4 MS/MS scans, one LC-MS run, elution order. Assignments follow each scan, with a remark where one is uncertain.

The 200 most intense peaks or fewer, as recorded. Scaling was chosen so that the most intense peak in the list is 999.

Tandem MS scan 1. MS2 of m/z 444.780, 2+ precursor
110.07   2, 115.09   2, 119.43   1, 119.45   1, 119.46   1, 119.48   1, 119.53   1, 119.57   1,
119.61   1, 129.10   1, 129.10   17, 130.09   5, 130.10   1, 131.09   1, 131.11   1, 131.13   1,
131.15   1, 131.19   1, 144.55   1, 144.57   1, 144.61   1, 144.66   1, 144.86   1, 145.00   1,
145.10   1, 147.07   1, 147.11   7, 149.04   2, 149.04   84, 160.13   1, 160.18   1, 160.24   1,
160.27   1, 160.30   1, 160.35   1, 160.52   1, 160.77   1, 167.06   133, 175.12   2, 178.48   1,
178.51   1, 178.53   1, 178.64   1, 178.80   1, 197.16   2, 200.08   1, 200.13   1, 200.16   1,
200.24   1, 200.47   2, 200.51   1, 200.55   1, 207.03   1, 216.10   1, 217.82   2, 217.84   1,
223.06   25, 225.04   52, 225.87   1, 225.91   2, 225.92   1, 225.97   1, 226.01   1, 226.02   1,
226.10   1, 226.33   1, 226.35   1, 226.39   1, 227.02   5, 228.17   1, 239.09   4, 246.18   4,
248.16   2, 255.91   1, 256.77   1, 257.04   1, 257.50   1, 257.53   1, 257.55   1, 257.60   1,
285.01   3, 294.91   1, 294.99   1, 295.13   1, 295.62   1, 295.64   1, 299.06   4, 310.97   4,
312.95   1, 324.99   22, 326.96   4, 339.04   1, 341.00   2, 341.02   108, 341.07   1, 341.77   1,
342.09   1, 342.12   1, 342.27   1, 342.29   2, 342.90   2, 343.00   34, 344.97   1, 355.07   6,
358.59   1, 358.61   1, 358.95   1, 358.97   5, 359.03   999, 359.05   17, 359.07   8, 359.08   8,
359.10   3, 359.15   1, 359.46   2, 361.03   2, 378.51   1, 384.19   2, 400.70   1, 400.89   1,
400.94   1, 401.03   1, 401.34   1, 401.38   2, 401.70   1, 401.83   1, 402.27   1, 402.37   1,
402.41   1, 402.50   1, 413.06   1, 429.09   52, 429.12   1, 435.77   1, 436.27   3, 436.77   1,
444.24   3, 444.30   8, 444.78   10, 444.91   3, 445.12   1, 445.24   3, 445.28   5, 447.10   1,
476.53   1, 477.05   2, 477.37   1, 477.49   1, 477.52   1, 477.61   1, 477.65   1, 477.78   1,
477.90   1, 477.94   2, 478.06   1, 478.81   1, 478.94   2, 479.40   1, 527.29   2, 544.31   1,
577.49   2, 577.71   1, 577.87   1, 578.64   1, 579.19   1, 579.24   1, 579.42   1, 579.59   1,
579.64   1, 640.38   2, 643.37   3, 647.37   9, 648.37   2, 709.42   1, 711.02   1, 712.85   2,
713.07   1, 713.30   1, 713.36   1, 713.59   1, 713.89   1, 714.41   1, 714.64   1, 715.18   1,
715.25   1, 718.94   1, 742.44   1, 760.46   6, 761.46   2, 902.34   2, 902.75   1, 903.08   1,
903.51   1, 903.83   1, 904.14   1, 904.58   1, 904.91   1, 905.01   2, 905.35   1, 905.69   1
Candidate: KINTSVVK
Posterior probability: 35%
Lower-ranked matches: other, probability 65%
Ions assigned: {"147.11": "y1 +K", "246.18": "y2 +V", "647.37": "y6", "760.46": "y7 +I", "544.31": "b5", "643.37": "b6 +V", "742.44": "b7 +V", "129.10": "y1-H2O", "130.09": "y1-NH3", "228.17": "y2-H2O", "527.29": "b5-NH3", "435.77": "precursor-H2O(2+)", "436.27": "precursor-NH3(2+)", "444.78": "precursor(2+)", "130.10": "y1-H2O M+1", "131.09": "y1-NH3 M+1", "436.77": "precursor-NH3(2+) M+1", "648.37": "y6 M+1", "761.46": "y7 M+1"}

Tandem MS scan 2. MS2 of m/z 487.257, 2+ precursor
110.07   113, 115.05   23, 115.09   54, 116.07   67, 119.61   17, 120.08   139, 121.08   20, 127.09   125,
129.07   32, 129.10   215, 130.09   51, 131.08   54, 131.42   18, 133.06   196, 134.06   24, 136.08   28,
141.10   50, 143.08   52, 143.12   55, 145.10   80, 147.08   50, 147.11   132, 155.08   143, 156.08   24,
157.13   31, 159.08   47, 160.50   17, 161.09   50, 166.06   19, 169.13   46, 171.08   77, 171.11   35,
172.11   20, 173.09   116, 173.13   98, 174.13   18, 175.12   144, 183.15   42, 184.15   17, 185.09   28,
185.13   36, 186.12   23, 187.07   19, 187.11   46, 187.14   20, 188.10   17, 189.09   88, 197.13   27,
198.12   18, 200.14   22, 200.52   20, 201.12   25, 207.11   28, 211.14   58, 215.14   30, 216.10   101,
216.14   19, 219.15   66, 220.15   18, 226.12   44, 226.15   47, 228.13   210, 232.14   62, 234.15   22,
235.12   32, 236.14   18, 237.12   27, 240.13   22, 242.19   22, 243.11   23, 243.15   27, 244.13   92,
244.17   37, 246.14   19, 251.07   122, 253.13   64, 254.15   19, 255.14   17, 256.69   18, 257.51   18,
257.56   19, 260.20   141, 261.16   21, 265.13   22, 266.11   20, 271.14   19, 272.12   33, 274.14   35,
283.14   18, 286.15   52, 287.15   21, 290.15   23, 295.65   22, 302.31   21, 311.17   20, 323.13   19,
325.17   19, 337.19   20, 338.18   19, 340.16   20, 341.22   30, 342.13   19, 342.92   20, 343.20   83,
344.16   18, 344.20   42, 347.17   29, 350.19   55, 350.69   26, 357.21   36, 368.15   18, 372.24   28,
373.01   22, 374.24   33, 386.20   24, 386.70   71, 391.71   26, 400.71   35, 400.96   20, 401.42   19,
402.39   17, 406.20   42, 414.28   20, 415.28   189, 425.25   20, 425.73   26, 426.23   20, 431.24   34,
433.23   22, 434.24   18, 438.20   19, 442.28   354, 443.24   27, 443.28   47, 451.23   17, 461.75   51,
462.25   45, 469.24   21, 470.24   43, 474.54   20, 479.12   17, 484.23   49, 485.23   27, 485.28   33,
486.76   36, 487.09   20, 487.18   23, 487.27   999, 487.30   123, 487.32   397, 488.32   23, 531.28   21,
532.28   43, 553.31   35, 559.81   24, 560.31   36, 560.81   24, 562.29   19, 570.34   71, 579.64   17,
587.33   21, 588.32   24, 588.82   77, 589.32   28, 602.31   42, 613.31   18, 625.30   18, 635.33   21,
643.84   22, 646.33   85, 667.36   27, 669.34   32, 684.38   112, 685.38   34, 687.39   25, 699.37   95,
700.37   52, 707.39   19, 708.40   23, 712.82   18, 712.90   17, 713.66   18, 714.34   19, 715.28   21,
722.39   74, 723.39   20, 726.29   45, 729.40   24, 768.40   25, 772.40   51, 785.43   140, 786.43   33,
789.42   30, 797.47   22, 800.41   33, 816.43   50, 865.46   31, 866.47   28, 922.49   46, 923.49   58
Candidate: STTNQPLGR
Posterior probability: 95%
Modifications: none
Ions assigned: {"175.12": "y1 +R", "232.14": "y2 +G", "442.28": "y4 +PL", "570.34": "y5 +Q", "684.38": "y6 +N", "785.43": "y7 +T", "189.09": "b2 +ST", "425.25": "y4-NH3", "553.31": "y5-NH3", "667.36": "y6-NH3", "768.40": "y7-NH3", "171.08": "b2-H2O", "272.12": "b3-H2O", "161.09": "a2", "443.28": "y4 M+1", "685.38": "y6 M+1", "786.43": "y7 M+1"}

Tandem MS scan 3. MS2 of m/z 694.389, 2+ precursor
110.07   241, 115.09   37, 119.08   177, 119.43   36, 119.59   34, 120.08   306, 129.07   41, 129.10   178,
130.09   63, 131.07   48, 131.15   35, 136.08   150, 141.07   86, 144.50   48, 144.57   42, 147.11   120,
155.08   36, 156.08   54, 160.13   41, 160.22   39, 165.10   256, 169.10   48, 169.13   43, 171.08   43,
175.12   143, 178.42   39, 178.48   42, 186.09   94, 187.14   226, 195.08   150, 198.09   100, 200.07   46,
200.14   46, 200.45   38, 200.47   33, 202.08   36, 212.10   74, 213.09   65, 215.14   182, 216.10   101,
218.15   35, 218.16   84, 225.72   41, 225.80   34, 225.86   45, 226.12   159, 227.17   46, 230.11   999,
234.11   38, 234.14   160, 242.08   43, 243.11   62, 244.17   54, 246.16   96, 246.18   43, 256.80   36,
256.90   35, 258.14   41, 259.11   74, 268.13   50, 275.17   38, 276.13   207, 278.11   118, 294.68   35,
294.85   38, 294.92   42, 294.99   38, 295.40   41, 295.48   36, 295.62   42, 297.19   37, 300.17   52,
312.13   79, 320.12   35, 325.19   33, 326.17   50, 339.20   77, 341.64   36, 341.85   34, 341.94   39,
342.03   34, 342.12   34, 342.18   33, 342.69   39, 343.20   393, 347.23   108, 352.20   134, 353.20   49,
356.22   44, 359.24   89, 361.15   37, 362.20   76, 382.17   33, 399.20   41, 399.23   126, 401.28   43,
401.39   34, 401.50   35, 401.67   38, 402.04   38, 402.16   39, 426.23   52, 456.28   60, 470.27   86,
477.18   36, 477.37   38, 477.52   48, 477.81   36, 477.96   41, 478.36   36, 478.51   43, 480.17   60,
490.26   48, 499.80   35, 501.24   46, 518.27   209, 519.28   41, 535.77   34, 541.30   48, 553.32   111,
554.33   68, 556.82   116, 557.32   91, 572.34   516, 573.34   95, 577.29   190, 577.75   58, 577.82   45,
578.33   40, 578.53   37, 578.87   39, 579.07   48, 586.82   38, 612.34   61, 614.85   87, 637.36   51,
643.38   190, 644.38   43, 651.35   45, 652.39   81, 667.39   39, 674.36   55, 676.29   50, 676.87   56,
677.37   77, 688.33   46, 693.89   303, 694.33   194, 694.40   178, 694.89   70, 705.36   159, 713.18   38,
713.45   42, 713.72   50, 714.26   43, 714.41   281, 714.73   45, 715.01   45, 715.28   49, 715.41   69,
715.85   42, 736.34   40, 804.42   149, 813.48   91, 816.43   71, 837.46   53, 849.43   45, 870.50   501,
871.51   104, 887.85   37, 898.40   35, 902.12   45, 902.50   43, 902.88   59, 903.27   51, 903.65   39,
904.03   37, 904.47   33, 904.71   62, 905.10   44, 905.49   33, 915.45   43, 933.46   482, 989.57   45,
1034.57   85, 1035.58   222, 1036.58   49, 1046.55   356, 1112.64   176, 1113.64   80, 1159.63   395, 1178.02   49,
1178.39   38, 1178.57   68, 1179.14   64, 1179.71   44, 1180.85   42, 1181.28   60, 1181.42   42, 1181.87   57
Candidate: AGFWLVK(+114.04)DLPK
Posterior probability: 35%
Lower-ranked matches: other, probability 65%
Ions assigned: {"147.11": "y1 +K", "244.17": "y2 +P", "714.41": "y5 +K(+114.04)DL", "813.48": "y6 +V", "1112.64": "y8 +WL", "556.82": "y8(2+)", "129.07": "b2 +AG", "276.13": "b3 +F", "674.36": "b6 +WLV", "129.10": "y1-H2O", "130.09": "y1-NH3", "120.08": "imm F", "557.32": "y8(2+) M+1", "1113.64": "y8 M+1"}

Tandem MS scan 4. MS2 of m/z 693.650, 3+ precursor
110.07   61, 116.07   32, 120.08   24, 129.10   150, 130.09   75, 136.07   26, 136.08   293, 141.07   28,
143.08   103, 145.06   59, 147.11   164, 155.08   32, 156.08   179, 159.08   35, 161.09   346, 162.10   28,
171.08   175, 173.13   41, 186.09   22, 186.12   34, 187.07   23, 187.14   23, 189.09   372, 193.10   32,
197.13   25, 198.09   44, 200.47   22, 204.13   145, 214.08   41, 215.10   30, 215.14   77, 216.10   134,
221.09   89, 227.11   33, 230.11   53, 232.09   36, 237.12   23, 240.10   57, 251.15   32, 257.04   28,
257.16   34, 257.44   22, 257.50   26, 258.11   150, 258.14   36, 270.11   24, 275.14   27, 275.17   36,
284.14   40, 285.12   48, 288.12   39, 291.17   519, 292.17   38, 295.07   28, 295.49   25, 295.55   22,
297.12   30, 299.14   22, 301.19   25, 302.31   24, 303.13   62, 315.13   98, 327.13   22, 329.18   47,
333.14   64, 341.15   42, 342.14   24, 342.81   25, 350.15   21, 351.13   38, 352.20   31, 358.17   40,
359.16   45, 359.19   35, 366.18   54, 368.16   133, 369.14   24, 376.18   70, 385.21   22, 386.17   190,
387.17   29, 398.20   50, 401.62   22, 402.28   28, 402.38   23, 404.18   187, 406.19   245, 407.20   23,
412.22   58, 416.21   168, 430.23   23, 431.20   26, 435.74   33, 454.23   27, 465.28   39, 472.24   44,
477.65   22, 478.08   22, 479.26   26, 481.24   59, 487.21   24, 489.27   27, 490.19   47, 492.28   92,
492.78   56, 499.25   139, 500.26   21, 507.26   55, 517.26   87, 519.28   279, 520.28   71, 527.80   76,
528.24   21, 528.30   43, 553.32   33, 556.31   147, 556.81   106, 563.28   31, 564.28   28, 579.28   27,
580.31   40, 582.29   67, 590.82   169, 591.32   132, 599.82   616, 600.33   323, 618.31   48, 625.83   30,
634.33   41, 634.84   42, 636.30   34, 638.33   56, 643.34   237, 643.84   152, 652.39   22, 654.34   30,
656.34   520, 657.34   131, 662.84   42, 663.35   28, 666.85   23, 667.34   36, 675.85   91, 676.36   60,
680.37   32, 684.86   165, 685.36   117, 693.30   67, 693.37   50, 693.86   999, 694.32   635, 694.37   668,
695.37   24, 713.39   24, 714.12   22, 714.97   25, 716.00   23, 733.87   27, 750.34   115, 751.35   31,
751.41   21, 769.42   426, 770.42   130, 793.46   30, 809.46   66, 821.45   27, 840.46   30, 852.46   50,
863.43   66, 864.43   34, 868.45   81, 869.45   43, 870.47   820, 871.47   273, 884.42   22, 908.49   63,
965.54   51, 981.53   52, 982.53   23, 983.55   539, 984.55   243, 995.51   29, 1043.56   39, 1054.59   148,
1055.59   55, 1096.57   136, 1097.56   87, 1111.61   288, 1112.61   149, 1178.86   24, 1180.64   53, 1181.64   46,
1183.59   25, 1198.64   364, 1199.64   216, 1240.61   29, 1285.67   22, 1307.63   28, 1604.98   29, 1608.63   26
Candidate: YGTGEYTDSK(+114.04)LNETMQK
Posterior probability: 90%
Modifications: a diglycine remnant of ubiquitin on K10
Ions assigned: {"147.11": "y1 +K", "275.17": "y2 +Q", "507.26": "y4 +TM", "636.30": "y5 +E", "750.34": "y6 +N", "863.43": "y7 +L", "1307.63": "y10 +DSK(+114.04)", "221.09": "b2 +YG", "129.10": "y1-H2O", "130.09": "y1-NH3", "257.16": "y2-H2O", "258.14": "y2-NH3", "490.19": "b5-H2O", "193.10": "a2", "136.08": "imm Y", "751.35": "y6 M+1", "864.43": "y7 M+1"}
Likely co-fragmented peptide: TSSGALTLHLDSGK, 2+, precursor 693.87. Ions: b2 189.09, y2 204.13, y3 291.17, b4 333.14, b5 404.18, y4 406.19, b6 517.26, y5 519.28, b7 618.31, y6 656.34, y7 769.42, b9 868.45, y8 870.47, b10 981.53, y9 983.55, y10 1054.59, b11 1096.57, y11 1111.61, b12 1183.59, y12 1198.64, b13 1240.61, y13 1285.67

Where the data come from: Material from Phaffia rhodozyma was analysed. The sample: strain: CBS 6938; genotype: wild type; material: cells; time: 12 h culture; extract: K-ε-GG ubiquitin remnant peptide enrichment. Protease used: trypsin. The fragmentation method was HCD, and the measurements were made on Q Exactive HF-X.